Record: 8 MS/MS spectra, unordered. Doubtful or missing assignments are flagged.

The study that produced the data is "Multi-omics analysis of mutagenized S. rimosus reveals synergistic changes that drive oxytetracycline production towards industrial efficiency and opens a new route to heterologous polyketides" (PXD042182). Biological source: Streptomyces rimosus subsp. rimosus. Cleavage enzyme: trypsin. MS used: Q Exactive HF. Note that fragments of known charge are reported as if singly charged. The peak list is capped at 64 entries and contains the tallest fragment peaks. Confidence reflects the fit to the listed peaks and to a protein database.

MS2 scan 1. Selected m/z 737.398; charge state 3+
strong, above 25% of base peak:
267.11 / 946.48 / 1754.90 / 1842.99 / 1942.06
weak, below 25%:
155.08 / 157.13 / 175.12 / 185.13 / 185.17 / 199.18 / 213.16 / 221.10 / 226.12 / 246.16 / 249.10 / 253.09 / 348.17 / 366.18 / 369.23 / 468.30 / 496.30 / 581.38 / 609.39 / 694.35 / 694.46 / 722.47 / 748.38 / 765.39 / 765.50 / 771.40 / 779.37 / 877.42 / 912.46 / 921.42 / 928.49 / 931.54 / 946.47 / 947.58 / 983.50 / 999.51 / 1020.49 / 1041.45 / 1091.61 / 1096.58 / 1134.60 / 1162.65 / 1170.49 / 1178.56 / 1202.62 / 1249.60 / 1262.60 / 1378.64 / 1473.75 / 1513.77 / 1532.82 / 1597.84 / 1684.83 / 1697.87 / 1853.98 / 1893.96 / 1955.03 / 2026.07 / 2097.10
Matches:
#1 IAATVGGEEVVAGPGDAIIVPPR + a sodium ion in place of a proton (+21.982 Da) (site open) 90%
From protein: Cupin domain protein (SRIMR7_40195, A0ABY3ZIZ9)
Fragment annotation: {"y18": 1754.90, "y21": 2026.07, "y3": 369.23, "y5": 581.38, "y19": 1853.98, "y20": 1955.03, "y1": 175.12, "y22": 2097.10, "b2": 185.13, "y4": 468.30, "int. AGP": 226.12, "y7": 765.50, "y12": 1162.65, "y6": 694.46, "a2": 157.13}

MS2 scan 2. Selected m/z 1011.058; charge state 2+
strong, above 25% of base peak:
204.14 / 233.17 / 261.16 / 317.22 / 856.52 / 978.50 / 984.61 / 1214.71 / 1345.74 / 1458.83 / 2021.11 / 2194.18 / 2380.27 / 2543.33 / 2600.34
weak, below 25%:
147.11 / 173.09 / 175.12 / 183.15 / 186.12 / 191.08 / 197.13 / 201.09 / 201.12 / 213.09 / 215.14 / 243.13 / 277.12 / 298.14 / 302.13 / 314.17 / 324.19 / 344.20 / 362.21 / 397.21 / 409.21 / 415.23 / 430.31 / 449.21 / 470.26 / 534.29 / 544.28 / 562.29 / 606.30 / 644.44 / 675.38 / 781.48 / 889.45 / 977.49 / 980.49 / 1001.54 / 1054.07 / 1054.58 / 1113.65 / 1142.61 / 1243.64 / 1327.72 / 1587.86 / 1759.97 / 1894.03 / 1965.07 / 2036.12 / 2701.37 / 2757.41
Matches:
#1 LFTAELMTEKPDLTLLGK with an M+1 precursor 99%
Share of listed intensity explained: 54%
Backbone bonds with an ion: 14 of 17
From protein: 4-aminobutyrate aminotransferase PuuE (puuE, A0ABY3ZBS2)
Fragment annotation: {"y12": 1345.74, "y8": 856.52, "y11": 1214.71, "y2": 204.14, "y13": 1458.83, "y3": 317.22, "b2": 261.16, "a2": 233.17, "y9": 984.61, "b5": 562.29, "int. TAE": 302.13, "y10": 1113.65, "y16": 1759.97, "b3": 362.21, "b5-H2O": 544.28, "b6": 675.38, "y14": 1587.86, "y1": 147.11, "b3-H2O": 344.20, "y6": 644.44, "b11-H2O": 1243.64, "int. TA": 173.09, "y2-H2O": 186.12, "y4": 430.31, "int. AEL": 314.17, "int. EL": 243.13, "int. AE": 201.09, "b8-H2O": 889.45, "a5": 534.29, "int. LT": 215.14, "int. FTAE": 449.21, "int. LT-H2O": 197.13, "int. PD": 213.09, "y12-H2O": 1327.72, "precursor-H2O++": 1001.54}

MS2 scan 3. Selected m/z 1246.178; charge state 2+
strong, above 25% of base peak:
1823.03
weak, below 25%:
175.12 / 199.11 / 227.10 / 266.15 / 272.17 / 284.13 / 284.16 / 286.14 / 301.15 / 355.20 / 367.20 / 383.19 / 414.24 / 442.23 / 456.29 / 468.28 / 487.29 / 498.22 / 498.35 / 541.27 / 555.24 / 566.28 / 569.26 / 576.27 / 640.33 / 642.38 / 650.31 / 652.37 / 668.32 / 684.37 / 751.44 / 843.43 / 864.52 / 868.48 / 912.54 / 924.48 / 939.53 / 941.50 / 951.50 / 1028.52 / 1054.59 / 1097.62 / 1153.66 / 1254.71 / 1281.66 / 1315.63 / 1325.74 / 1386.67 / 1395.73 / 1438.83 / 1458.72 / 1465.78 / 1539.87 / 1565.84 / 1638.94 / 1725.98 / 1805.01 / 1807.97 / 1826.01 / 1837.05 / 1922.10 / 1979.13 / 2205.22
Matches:
#1 DGLPEGVPSVTLATVLPMAWPALR with an M+1 precursor 99%
Share of listed intensity explained: 76%
Backbone bonds with an ion: 17 of 23
From protein: Preprotein translocase subunit SecA (SRIMR7_19080, A0ABY3Z1X5)
Fragment annotation: {"y17": 1823.03, "y8": 941.50, "y14": 1539.87, "y9": 1054.59, "b4": 383.19, "y12": 1325.74, "int. PEG": 284.13, "a7": 640.33, "y11": 1254.71, "a4": 355.20, "b7": 668.32, "y13": 1438.83, "int. PE": 227.10, "y4": 456.29, "y10": 1153.66, "b6": 569.26, "y21": 2205.22, "y1": 175.12, "b7-H2O": 650.31, "y5": 642.38, "y17-H2O": 1805.01, "y19": 1979.13, "y16": 1725.98, "y15": 1638.94, "int. PE-CO": 199.11, "b3": 286.14, "int. VPS-H2O": 266.15, "int. VPS": 284.16, "y18": 1922.10, "y8-NH3": 924.48}

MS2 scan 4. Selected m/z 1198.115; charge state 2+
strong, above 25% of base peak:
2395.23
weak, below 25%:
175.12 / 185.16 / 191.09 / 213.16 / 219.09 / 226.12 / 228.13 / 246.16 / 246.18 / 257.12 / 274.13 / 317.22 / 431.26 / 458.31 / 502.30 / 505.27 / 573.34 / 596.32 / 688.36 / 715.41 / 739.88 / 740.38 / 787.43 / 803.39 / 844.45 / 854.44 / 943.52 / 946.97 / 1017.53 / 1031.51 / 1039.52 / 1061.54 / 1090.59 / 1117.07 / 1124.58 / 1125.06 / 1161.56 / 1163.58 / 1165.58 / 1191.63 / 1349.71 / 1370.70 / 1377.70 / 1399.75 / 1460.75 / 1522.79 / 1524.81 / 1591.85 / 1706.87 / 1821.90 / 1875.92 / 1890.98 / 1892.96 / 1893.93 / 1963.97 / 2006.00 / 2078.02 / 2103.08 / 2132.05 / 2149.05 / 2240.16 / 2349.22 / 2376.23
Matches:
#1 GPHGRPLEVFTWTIDDAANAVK with an M+1 precursor 99%
Share of listed intensity explained: 47%
Backbone bonds with an ion: 18 of 21
From protein: Glycerophosphoryl diester phosphodiesterase (ugpQ4, A0ABY3ZA53)
Fragment annotation: {"b20": 2149.05, "b16": 1821.90, "b18": 1963.97, "y6": 573.34, "b15": 1706.87, "b19": 2078.02, "y20": 2240.16, "y7": 688.36, "b21++": 1124.58, "b17++": 946.97, "b20-NH3": 2132.05, "b9": 943.52, "b14": 1591.85, "y3": 317.22, "b10": 1090.59, "y8": 803.39, "b11": 1191.63, "b12": 1377.70, "y4": 431.26, "b19++": 1039.52, "b13-H2O": 1460.75, "y5": 502.30, "b5": 505.27, "y10": 1017.53, "b8": 844.45, "b13++ iso1": 740.38, "y2": 246.18, "int. AAN": 257.12, "y19": 2103.08, "b7": 715.41, "b17": 1892.96, "b17-NH3": 1875.92, "b13++": 739.88, "b14-H2O++": 787.43, "b11++": 596.32, "b3-H2O": 274.13}

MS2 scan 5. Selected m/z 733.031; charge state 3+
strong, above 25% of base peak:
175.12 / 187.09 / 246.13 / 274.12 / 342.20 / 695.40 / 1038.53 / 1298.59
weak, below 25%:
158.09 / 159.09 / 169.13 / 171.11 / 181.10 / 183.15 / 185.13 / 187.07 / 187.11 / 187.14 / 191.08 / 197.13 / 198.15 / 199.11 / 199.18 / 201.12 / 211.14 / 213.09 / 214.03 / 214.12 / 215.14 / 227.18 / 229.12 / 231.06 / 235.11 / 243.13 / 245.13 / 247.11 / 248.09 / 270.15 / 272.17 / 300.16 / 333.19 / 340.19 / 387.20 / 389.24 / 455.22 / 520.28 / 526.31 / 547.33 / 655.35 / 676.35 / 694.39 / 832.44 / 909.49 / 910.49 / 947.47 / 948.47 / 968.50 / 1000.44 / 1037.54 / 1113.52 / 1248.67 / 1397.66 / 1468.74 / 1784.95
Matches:
#1 SWLLDLAVNALDDDEHLEK with an M+1 precursor 99%
Share of listed intensity explained: 33%
Backbone bonds with an ion: 9 of 18
From protein: 6-phosphogluconate dehydrogenase, decarboxylating (gnd, A0ABY3Z2N1)
Fragment annotation: {"b2": 274.12, "a2": 246.13, "y11": 1298.59, "int. LLD": 342.20, "int. DLA": 300.16, "y8": 1000.44, "imm W": 159.09, "y9": 1113.52, "b3": 387.20, "y5": 655.35, "y4": 526.31, "y3": 389.24, "y12": 1397.66}

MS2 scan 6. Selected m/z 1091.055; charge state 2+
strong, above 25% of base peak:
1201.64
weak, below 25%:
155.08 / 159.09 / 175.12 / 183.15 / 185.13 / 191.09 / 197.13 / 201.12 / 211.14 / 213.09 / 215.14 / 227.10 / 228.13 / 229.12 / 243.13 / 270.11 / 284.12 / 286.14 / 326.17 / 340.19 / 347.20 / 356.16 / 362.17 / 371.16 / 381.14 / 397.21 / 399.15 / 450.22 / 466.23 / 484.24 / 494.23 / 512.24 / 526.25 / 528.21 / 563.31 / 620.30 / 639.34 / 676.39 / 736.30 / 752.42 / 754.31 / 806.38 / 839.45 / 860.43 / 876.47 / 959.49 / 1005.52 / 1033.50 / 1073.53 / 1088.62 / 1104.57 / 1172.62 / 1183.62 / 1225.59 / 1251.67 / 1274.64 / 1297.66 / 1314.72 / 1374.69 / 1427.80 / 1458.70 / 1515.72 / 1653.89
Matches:
#1 C[+39.9949]VLDGPELIPVEAEILSSEK 70%
Fragment annotation: {"y11": 1201.64, "int. PE": 227.10, "y12": 1314.72, "int. DGPE": 399.15, "b7": 754.31, "int. GPE": 284.12, "int. PEL": 340.19, "b5": 528.21, "int. PVEAEI": 639.34, "int. LDG": 286.14, "b7-H2O": 736.30, "int. PVEAE": 526.25, "int. GPEL": 397.21, "y4": 450.22, "y5": 563.31, "y6": 676.39, "y13": 1427.80, "b3": 356.16, "int. PVE": 326.17, "int. GP": 155.08, "int. LD": 229.12, "y8": 876.47, "int. PV": 197.13, "y9": 1005.52, "int. IP": 211.14, "int. IP-CO": 183.15, "y11-H2O": 1183.62, "int. LS": 201.12, "int. DGP": 270.11, "y15": 1653.89, "int. EL": 243.13, "int. EL-CO": 215.14}

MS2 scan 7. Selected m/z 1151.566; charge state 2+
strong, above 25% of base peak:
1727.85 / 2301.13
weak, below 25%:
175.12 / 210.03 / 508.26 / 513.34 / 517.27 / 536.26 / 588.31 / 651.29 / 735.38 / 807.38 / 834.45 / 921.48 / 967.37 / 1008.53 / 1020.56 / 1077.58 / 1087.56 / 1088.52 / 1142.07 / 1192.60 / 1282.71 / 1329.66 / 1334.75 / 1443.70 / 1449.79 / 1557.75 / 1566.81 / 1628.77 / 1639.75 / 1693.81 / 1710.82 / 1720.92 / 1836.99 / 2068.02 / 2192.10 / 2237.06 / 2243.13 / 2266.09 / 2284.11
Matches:
#1 HPC[+57.0215]ADRDDLVLVHVTHFNR with an M+1 precursor 60%
Fragment annotation: {"precursor": 2301.13, "b15-H2O": 1710.82, "y1": 175.12, "precursor-H2O++": 1142.07, "b8": 967.37, "y14": 1720.92, "y11": 1334.75, "y12": 1449.79}

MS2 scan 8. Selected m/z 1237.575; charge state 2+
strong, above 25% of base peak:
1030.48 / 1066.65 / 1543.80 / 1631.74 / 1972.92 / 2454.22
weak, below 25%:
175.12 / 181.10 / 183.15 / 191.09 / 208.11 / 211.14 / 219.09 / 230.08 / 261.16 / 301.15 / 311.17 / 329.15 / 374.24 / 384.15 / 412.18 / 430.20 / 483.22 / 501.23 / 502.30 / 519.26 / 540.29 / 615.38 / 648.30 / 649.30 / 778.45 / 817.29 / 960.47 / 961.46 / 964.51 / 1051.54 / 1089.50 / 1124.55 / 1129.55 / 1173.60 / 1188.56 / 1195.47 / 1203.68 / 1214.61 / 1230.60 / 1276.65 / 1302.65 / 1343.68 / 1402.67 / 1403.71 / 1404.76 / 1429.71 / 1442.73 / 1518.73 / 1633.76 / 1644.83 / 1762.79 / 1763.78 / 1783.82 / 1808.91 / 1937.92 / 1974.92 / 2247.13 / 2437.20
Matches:
#1 DGGVTAPLMGGDGMYSADYIQLNK with an M+1 precursor 99%
Share of listed intensity explained: 26%
Backbone bonds with an ion: 15 of 23
From protein: Leucine-binding protein domain-containing protein (SRIMR7_31145, A0ABY3Z8K0)
Fragment annotation: {"y18": 1972.92, "y15": 1631.74, "y10": 1214.61, "b6-H2O": 483.22, "y9": 1051.54, "y2": 261.16, "b3": 230.08, "y4": 502.30, "b6": 501.23, "a4": 301.15, "y3": 374.24, "y12": 1402.67, "y8": 964.51, "y5": 615.38, "y6": 778.45, "b5-H2O": 412.18, "y16": 1762.79, "b4": 329.15, "b5": 430.20}